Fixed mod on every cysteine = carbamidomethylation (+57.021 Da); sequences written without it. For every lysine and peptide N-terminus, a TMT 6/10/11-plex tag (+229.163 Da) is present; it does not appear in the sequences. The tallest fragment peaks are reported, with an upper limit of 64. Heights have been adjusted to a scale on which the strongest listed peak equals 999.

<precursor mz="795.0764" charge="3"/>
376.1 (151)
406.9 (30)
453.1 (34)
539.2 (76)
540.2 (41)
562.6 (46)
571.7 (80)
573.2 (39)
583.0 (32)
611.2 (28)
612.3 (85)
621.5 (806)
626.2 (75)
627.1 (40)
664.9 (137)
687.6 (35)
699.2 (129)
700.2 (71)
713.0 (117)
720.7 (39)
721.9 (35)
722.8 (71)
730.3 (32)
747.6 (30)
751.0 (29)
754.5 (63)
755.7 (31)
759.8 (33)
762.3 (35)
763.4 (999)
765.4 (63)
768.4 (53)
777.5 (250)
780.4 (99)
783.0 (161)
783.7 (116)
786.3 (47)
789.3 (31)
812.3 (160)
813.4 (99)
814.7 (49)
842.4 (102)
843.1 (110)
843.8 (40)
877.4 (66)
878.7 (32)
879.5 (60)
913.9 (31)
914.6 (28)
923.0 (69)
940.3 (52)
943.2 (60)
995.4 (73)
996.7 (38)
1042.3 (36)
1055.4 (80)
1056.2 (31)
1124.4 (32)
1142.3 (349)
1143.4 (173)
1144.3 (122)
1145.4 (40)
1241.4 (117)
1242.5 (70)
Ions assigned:
376.1	y1
626.2	y3
789.3	y4
1241.4	y8
621.5	y8^2
664.9	y9^2
786.3	y11^2
843.1	y12^2
699.2	b5
812.3	b6
940.3	b7
1055.4	b8
1142.3	b9
571.7	b9^2
612.3	y8-H2O^2
1124.4	b9-H2O
627.1	y3 13C
700.2	b5 13C
813.4	b6 13C
1056.2	b8 13C
1143.4	b9 13C
1242.5	y8 13C
Rank 1: QAQAALQDSPPEEYSYK
Probability correct: 99%
Modified residues: only the fixed ones
Elemental formula: C100[13C]8H165N23[15N]2O35
Calculated monoisotopic mass: 2382.2109 Da
Mass error: -1.5 ppm
Matched intensity: 46%
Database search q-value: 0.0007
Source protein: Choline/ethanolamine transporter FLVCR1 (FLVCR1, Q9Y5Y0)
Residues: 306-322
Taxon: Homo sapiens
Measured neutral mass: 2382.207 Da
Order not shown by the fragments: Q1-A5, P10-E13, S15-Y16

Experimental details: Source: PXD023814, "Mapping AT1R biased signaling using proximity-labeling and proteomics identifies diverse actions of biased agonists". The biological material was derived from Homo sapiens. Recorded for this sample: material: cells (streptavidin-enriched proximity-labeled proteins); genotype: doxycycline-inducible AT1R-APEX overexpression; extract: biotin-streptavidin enrichment; method: TMT multiplexed labeling, Orbitrap. The proteins underwent trypsin digestion. The technique used to fragment the peptides was CID. MS2 resolution: low (0.5 m/z tolerance).